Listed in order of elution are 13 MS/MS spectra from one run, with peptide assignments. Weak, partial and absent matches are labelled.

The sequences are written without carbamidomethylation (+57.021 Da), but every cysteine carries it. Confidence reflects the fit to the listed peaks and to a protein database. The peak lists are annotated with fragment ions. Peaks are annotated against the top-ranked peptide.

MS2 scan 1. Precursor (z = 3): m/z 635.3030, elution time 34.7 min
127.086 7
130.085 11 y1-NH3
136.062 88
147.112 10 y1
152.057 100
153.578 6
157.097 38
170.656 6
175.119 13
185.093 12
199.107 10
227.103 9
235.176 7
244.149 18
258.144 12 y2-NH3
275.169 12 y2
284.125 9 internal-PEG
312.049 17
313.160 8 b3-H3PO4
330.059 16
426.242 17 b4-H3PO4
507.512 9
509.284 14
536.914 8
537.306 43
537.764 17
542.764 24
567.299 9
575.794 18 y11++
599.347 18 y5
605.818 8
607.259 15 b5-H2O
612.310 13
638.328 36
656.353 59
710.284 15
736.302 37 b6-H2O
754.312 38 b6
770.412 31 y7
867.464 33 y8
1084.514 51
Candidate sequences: {"RSS[+79.9663]ITEPEGPNGPNIQK": 0.55, "RS[+79.9663]SITEPEGPNGPNIQK": 0.45}
Precursor neutral mass: 1902.887 Da

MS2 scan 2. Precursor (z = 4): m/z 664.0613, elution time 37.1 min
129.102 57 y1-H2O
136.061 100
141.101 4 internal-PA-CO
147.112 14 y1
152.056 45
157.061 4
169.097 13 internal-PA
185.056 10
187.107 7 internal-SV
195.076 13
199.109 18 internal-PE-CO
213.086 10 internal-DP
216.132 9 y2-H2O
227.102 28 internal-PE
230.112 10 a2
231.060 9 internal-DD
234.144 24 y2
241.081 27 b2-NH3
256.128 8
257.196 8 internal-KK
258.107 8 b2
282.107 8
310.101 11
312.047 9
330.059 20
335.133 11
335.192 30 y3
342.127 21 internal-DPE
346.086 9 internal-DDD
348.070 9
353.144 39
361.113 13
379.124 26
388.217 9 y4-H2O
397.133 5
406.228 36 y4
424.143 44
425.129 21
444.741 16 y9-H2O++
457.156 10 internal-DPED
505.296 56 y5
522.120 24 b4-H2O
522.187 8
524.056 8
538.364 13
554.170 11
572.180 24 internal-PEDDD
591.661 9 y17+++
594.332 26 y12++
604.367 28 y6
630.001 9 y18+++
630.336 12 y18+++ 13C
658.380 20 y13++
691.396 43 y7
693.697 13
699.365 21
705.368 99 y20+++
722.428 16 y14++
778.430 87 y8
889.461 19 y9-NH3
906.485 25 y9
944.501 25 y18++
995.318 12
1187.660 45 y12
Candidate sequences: {"QES[+79.9663]DPEDDDVKKPALQSSVVATSK": 0.99}
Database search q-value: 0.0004; Precursor neutral mass: 2652.216 Da; Order not shown by the fragments: Q1-E2, S3-D4, P5-E6, D8-V10, P13-L15

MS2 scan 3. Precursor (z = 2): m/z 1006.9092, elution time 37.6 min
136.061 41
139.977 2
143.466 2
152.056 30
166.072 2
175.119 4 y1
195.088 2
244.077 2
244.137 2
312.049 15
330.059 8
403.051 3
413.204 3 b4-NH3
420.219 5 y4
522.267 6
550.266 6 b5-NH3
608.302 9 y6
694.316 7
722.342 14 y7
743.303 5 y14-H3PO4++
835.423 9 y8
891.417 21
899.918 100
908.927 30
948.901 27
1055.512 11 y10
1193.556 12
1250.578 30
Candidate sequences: {"QSLTHGS[+79.9663]S[+79.9663]GYINSTGSTR": 0.80}
Precursor neutral mass: 2011.804 Da

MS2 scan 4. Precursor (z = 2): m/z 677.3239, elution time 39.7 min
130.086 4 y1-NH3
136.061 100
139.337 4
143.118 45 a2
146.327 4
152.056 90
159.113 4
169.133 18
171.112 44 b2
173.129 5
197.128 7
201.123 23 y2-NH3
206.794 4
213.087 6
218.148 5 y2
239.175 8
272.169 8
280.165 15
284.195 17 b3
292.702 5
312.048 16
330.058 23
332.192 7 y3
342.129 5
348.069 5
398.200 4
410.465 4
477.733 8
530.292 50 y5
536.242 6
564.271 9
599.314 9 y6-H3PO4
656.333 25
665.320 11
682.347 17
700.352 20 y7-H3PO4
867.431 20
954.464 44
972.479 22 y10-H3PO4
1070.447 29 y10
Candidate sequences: {"GLLSGQTS[+79.9663]PTNAK": 0.95}
Precursor neutral mass: 1352.633 Da; Order not shown by the fragments: G1-L2, S4-S8, P9-T10, A12-K13

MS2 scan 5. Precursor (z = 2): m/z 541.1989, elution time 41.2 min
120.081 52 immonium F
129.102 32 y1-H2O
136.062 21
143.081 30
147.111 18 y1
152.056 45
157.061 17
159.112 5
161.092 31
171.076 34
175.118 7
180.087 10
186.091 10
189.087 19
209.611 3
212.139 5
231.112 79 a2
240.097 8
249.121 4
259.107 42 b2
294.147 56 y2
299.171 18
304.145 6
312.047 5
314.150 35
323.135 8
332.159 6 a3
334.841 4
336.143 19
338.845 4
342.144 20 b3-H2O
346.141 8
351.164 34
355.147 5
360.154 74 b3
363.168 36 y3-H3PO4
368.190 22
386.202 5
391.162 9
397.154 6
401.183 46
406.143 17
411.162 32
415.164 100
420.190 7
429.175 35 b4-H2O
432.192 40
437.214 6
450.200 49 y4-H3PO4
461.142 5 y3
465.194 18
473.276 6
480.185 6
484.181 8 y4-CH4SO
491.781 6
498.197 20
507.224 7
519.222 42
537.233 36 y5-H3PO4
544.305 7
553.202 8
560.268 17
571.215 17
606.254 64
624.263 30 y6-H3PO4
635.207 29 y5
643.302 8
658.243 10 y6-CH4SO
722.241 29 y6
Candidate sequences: {"[-17.0265]-QFTSSSS[+79.9663]M[+15.9949]K": 0.95}
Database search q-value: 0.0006; Precursor neutral mass: 1080.383 Da; Order not shown by the fragments: Q1-F2

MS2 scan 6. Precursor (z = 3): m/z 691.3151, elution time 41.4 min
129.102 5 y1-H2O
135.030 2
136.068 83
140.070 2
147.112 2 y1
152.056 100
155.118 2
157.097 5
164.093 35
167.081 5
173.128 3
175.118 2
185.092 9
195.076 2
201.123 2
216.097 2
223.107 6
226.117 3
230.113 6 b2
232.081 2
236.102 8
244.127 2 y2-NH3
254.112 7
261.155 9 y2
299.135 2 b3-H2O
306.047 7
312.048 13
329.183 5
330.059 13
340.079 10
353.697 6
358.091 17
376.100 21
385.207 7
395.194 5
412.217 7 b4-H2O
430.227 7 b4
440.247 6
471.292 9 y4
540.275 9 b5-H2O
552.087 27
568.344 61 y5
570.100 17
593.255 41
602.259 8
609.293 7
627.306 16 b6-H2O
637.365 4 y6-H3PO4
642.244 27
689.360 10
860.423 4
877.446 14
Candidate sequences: {"QTSIQSPSSYGNSS[+79.9663]PPLNK": 0.55, "QTSIQS[+79.9663]PSSYGNSSPPLNK": 0.15, "QTSIQSPSSYGNS[+79.9663]SPPLNK": 0.10}
Precursor neutral mass: 2070.923 Da

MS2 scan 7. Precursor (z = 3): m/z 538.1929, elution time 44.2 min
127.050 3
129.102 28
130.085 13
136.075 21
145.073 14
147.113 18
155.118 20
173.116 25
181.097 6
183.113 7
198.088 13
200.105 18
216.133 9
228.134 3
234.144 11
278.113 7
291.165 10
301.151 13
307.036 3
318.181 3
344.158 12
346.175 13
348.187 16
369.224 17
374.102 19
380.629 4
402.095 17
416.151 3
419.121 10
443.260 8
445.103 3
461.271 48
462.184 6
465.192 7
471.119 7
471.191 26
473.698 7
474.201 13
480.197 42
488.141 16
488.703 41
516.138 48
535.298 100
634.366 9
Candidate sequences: not identified
Precursor neutral mass: 1611.557 Da

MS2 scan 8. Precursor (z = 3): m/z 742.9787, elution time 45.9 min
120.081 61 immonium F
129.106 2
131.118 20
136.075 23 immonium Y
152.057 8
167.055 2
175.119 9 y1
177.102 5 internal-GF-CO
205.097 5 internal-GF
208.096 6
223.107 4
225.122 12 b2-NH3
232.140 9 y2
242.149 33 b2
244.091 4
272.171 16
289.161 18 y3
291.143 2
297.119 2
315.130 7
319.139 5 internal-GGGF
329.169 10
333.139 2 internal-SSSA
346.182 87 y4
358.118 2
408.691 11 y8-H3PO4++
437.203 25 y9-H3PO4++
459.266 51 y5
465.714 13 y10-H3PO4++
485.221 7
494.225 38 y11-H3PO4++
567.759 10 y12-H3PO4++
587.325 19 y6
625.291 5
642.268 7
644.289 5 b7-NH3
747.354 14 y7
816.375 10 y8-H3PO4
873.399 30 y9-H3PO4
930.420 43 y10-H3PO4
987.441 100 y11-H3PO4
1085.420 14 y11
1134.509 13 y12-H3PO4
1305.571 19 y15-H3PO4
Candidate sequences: {"LQSSSASYGGGFGGGS[+79.9663]CQLGGGR": 0.99}
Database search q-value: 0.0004; Precursor neutral mass: 2225.914 Da; Order not shown by the fragments: L1-Q2, S3-F12, G13-S16

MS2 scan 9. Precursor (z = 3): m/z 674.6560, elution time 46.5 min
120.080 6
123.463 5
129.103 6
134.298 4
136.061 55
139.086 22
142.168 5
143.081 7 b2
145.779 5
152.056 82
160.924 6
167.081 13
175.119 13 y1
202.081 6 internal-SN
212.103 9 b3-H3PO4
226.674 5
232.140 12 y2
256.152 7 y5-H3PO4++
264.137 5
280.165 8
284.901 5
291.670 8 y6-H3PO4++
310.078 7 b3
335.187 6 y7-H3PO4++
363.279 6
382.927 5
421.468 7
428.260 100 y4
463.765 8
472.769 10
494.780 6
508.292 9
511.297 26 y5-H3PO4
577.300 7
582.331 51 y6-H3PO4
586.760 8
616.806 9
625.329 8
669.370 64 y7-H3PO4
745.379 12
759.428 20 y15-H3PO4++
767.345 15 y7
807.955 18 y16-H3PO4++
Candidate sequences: {"AAS[+79.9663]PPRPLLSNASAT[+79.9663]PVGR": 0.99}
Precursor neutral mass: 2020.946 Da; Order not shown by the fragments: P4-A12, S13-T15, P16-V17

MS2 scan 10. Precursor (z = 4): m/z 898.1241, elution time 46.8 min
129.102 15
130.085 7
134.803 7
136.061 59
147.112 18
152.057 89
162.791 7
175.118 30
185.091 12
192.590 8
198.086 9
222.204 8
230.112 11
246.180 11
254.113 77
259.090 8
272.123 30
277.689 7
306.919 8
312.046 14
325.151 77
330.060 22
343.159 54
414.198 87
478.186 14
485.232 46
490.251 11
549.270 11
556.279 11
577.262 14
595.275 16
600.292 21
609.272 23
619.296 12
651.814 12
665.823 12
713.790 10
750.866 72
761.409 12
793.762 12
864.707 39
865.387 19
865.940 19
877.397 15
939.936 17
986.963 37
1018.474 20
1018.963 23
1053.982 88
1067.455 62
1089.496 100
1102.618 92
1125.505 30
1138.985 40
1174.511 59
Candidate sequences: no peptide assigned
Precursor neutral mass: 3588.467 Da

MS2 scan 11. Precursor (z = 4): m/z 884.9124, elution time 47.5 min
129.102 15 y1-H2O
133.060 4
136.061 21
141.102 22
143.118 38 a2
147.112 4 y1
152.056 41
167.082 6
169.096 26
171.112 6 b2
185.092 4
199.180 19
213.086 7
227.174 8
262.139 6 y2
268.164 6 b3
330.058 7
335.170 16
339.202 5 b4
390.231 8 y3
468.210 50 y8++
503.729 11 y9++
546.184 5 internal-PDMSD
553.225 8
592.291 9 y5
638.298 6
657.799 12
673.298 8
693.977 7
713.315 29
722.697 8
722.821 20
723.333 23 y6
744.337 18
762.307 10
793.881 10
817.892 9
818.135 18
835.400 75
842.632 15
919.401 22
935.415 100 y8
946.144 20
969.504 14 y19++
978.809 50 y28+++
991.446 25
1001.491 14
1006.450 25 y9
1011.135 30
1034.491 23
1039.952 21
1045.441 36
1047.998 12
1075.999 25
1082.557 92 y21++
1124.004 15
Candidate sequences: {"AVPAPS[+79.9663]PGPTHNS[+79.9663]PELGRPPAAGVLAPDMSDKDK": 0.70, "AVPAPS[+79.9663]PGPT[+79.9663]HNSPELGRPPAAGVLAPDMSDKDK": 0.10, "AVPAPSPGPT[+79.9663]HNS[+79.9663]PELGRPPAAGVLAPDMSDKDK": 0.10}
Precursor neutral mass: 3535.620 Da

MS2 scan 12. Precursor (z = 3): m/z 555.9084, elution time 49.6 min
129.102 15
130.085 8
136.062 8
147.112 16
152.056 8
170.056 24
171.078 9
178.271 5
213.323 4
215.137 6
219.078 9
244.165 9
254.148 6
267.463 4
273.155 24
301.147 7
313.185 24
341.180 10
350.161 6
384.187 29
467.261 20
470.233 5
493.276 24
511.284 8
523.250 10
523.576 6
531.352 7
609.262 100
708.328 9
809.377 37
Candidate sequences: no peptide assigned
Precursor neutral mass: 1664.703 Da

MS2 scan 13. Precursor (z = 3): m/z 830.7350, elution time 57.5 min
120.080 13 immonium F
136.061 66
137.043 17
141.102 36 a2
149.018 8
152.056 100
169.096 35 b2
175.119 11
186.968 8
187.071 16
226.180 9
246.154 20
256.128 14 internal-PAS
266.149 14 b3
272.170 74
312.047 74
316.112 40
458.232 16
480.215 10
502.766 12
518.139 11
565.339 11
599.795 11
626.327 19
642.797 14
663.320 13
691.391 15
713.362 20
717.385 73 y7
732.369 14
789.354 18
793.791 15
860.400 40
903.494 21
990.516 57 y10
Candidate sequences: {"APPPLSFSSSPPS[+79.9663]PASSVSLNQGAK": 0.35, "APPPLSFSSS[+79.9663]PPSPASSVSLNQGAK": 0.30, "APPPLS[+79.9663]FSSSPPSPASSVSLNQGAK": 0.05, "APPPLSFSS[+79.9663]SPPSPASSVSLNQGAK": 0.05}
Precursor neutral mass: 2489.183 Da

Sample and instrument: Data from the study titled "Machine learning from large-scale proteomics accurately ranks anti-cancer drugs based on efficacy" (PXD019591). The analysed material came from Homo sapiens. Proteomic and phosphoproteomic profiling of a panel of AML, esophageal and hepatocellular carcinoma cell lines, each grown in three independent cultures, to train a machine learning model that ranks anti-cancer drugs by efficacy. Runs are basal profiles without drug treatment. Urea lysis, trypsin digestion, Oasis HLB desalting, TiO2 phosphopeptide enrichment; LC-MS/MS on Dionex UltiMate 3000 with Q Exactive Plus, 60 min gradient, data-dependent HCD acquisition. Sample conditions: material: cancer cell line. Digestion: trypsin. Tandem mass spectra were obtained on Q Exactive Plus.